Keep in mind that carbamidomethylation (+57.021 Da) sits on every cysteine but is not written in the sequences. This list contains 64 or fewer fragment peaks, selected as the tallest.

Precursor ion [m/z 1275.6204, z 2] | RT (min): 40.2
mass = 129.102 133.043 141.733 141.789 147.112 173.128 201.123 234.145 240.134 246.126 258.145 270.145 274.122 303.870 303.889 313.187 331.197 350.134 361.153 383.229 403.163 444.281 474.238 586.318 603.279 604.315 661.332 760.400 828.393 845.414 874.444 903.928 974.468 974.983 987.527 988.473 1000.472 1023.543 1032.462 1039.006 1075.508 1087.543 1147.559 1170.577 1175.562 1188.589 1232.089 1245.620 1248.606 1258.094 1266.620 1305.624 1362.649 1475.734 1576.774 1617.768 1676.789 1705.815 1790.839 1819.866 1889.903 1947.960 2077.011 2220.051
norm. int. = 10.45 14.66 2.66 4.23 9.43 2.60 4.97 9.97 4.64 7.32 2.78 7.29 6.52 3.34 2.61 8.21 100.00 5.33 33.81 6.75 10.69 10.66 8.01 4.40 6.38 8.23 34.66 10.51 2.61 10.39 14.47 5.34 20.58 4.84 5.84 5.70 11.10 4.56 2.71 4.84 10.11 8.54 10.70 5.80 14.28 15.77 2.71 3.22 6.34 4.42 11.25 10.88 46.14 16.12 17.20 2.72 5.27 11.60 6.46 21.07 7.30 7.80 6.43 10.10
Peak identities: 147.112 is y1, 234.145 is y2, 331.197 is y3, 444.281 is y4, 604.315 is y5, 661.332 is y6, 760.400 is y7, 874.444 is y8, 987.527 is y9, 1147.559 is y10, 1248.606 is y11, 1305.624 is y12, 1362.649 is y13, 1475.734 is y14, 1576.774 is y15, 1705.815 is y16, 1819.866 is y17, 1947.960 is y18, 2077.011 is y19, 1039.006 is y19++, 1175.562 is y21++, 201.123 is b2, 361.153 is b3, 474.238 is b4, 603.279 is b5, 845.414 is b7, 974.468 is b8, 1075.508 is b9, 1188.589 is b10, 1245.620 is b11, 1676.789 is b15, 1790.839 is b16, 1889.903 is b17, 2220.051 is b20, 129.102 is y1-H2O, 313.187 is y3-H2O, 828.393 is b7-NH3, 1170.577 is b10-H2O, 173.128 is a2, 1266.620 is prec-H2O++, 240.134 is internal-EK-H2O, 246.126 is internal-CI-CO, 258.145 is internal-EK, 274.122 is internal-CI, 403.163 is internal-CIE, 133.043 is immonium C(cam)
Interpretation: TVCIEKNETLGGTCLNVGCIPSK
Match confidence: 0.99
Could also be: none
PTMs: only the fixed ones
Theoretical neutral mass: 2549.2288 Da
Precursor error: -1.0 ppm
Cleavages seen: 21 of 22
Organism: Homo sapiens
Neutral mass: 2549.226 Da

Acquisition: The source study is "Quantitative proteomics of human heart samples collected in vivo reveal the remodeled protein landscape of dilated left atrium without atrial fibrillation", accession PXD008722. The analysed material came from Homo sapiens. Sample conditions: material: right atrium biopsy; clinical group: mitral valve regurgitation; fraction: 6. Digestion: trypsin. The mass spectrometer used was Q Exactive, with HCD as the fragmentation method.